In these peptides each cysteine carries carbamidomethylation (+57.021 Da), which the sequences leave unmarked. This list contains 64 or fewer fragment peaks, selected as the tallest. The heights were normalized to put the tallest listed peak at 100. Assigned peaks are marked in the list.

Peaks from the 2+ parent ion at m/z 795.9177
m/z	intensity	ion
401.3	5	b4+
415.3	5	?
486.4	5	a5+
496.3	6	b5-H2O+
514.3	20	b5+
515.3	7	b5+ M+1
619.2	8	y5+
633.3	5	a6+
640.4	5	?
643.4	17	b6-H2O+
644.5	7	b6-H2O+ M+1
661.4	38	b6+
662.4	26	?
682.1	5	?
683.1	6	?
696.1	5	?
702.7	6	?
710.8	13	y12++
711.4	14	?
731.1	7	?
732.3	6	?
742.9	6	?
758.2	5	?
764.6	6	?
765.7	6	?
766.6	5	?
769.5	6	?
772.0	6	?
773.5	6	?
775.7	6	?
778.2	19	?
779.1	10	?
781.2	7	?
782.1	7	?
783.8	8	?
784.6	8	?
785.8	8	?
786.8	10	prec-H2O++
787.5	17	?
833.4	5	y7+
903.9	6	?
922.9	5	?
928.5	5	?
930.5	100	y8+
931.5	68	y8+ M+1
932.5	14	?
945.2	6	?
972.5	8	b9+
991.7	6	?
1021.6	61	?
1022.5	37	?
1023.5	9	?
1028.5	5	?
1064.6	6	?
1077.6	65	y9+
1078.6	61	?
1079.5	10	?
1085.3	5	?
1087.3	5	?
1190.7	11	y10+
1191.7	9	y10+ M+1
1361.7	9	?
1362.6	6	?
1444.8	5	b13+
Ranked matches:
- AVTELFPTLEDEVK, probability 99%
Chemical formula: C72H115N15O25
Theoretical neutral mass: 1589.8189 Da
Mass error: +1.3 ppm
Explained intensity: 46%
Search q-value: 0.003
Peptide ends: one end was not made by the enzyme
Residues whose order the peaks leave open: A1-V2, T3-E4, T8-L9, E10-V13

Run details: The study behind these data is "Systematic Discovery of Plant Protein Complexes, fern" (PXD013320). Sampled organism(s): Ceratopteris richardii. The sample: run type: fraction series; material: frond extract; extract: native extract, size exclusion chromatography. The digest was prepared with trypsin. For these measurements the instrument was Orbitrap Fusion. Fragment tolerance: 0.5 m/z.